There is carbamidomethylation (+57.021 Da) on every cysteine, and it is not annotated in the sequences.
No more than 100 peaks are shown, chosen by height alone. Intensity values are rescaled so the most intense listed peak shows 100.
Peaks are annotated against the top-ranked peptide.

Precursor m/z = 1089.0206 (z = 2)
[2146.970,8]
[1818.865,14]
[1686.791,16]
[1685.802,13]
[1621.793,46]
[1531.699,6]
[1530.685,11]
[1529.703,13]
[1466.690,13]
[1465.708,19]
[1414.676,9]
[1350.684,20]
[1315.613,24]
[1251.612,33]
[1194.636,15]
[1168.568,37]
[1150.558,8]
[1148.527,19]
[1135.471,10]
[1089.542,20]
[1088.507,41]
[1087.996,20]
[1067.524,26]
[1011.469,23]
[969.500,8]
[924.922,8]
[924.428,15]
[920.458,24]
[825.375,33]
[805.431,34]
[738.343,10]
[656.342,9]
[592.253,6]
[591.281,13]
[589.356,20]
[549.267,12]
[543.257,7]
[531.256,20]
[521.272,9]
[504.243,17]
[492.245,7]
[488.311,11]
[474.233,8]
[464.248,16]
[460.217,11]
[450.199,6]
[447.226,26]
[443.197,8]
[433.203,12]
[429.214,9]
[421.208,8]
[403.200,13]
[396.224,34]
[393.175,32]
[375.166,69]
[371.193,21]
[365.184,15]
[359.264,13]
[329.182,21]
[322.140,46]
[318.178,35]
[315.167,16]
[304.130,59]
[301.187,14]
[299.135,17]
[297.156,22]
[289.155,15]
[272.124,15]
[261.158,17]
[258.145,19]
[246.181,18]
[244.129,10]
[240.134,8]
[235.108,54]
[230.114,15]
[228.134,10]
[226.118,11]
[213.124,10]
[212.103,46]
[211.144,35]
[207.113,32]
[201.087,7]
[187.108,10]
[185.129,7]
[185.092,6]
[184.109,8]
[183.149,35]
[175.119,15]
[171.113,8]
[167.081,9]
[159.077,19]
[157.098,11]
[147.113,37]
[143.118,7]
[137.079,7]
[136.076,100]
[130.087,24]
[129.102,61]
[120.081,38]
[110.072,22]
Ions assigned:
Imm-F: 120.081
y1-H2O: 129.102
y1-NH3: 130.087
Imm-Y: 136.076
Imm-Y isotope: 137.079
int. AV-CO: 143.118
y1: 147.113
int. VG: 157.098
int. AS: 159.077
int. AV: 171.113
a2: 207.113
int. ASA-H2O: 212.103
int. AVG: 228.134
int. ASA: 230.114
b2: 235.108
int. SAV-H2O: 240.134
y2: 246.181
int. SAV: 258.145
int. GVD: 272.124
b3-H2O: 304.130
int. SAVG: 315.167
b3: 322.140
int. ASAV: 329.182
y3: 359.264
a4: 365.184
int. VGVD: 371.193
b4-H2O: 375.166
b4: 393.175
a5: 464.248
b5-H2O: 474.233
y4: 488.311
b5: 492.245
a6: 521.272
b6-H2O: 531.256
b6: 549.267
y5: 589.356
y7: 805.431
y8: 920.458
y9: 1067.524
y10-H2O: 1150.558
y10: 1168.568
y11-CH4SO: 1251.612
y11: 1315.613
y12-CH4SO: 1350.684
y12: 1414.676
y13-CH4SO: 1465.708
y13: 1529.703
y15-CH4SO: 1621.793
y15: 1685.802
y15 isotope: 1686.791
Match: YASAVGVDVM[Oxidation]TFDSETELVK
Assignment confidence: high, 99%
Monoisotopic mass: 2176.0246 Da
Mass error: +1.0 ppm
Intensity explained: 62%
Bond coverage: 17 of 19
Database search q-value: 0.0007
Observed mass: 2176.027 Da
Stretches of unproven order: Y1-A2, S14-E15

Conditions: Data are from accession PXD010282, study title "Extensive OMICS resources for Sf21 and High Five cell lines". The study's record names Spodoptera frugiperda and Trichoplusia ni. Recorded for this sample: strain: Sf21; material: cells; extract: tryptic peptides, high pH reversed-phase prefractionated; method: MaxQuant Andromeda peak list, HCD FTMS. Protease used: trypsin. Processing: isotope clusters collapsed and converted to charge 1; other peaks left as measured.